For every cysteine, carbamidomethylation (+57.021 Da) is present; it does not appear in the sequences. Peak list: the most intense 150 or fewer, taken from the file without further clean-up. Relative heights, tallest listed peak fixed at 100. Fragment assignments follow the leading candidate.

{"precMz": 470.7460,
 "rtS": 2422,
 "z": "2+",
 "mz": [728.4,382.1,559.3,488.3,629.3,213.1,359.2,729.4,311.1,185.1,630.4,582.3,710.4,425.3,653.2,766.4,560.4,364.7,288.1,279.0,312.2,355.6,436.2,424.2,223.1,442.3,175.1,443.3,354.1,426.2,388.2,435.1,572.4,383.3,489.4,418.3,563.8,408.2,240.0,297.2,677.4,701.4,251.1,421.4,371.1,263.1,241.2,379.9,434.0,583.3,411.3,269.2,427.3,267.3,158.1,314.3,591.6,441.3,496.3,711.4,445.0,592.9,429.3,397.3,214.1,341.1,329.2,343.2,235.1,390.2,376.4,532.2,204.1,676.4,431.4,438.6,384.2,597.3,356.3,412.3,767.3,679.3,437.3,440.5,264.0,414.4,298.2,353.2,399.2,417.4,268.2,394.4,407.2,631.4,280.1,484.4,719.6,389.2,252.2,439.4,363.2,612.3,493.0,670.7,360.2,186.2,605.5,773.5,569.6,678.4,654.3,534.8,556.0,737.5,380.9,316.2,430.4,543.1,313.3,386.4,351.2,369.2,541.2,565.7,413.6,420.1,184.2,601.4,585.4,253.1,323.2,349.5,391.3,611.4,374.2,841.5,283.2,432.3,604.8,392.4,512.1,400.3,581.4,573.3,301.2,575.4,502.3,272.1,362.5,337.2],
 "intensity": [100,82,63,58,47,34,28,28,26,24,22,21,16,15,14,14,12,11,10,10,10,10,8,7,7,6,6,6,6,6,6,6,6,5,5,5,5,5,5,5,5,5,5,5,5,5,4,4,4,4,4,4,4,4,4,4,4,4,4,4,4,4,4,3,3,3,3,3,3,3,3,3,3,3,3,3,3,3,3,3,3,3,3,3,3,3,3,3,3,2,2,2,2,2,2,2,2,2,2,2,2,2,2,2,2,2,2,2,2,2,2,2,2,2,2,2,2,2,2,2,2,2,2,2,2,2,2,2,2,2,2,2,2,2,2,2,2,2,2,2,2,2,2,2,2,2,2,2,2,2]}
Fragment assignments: y1 +R at 175.1 | y2 +L at 288.1 | y3 +A at 359.2 | y4 +E at 488.3 | y5 +A at 559.3 | y7 +AA at 701.4 | b2 +[Gln->pyro-Glu]-QQ at 240.0 | b3 +A at 311.1 | b4 +A at 382.1 | b6 +AE at 582.3 | b7 +A at 653.2 | b8 +L at 766.4 | y6-H2O at 612.3 | b2-NH3 at 223.1 | b5-H2O at 435.1 | b5-NH3 at 436.2 | y3 iso1 at 360.2 | b4 iso1 at 383.3 | b5-NH3 iso1 at 437.3 | y4 iso1 at 489.4 | y5 iso1 at 560.4 | b6 iso1 at 583.3 | b7 iso1 at 654.3 | b8 iso1 at 767.3
Sequences that fit:
1) [Gln->pyro-Glu]-QQAAAEALR (confident, 99%)
PTMs: cyclisation to pyroglutamate on the N-terminus
Elemental formula: C39H65N13O14
Error: +0.1 ppm
Share of listed intensity explained: 37%
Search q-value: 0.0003
Protein match: Uncharacterized protein (TCDM_04668, V5BG30)
Position in protein: 30-38
Taxon: Trypanosoma cruzi

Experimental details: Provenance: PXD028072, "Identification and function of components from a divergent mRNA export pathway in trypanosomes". This sample is of Trypanosoma cruzi Dm28c origin. The sample: strain: Dm28c; treatment: pull-down bait TcSub2. The digesting enzyme was trypsin. These spectra were measured on LTQ Orbitrap XL ETD. Low-resolution MS/MS; allow 0.5 m/z on fragment masses.